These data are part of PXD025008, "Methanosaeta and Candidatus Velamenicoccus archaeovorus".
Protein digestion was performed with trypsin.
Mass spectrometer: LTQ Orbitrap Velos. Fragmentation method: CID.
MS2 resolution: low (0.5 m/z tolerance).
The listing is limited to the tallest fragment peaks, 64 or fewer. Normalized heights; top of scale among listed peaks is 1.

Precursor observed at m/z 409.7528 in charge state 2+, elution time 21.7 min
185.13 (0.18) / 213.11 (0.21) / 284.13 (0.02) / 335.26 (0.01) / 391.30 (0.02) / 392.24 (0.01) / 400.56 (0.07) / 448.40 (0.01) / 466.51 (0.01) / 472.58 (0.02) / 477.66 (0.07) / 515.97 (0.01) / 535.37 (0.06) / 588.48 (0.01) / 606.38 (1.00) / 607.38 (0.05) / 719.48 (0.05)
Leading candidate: VLASLSTK
Estimated confidence: near certain
Elemental formula: C36H67N9O12
Calculated mass: 817.4909 Da
Mass error: +0.2 ppm
Matched intensity: 87%
Bonds covered: 4 of 7
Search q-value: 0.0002
Observed mass: 817.491 Da
Order not fixed by the main ion series: S4-L5, S6-K8
Annotation: 606.38 -> y6; 213.11 -> b2; 185.13 -> a2; 535.37 -> y5; 719.48 -> y7; 607.38 -> y6 isotope; 284.13 -> b3; 335.26 -> y3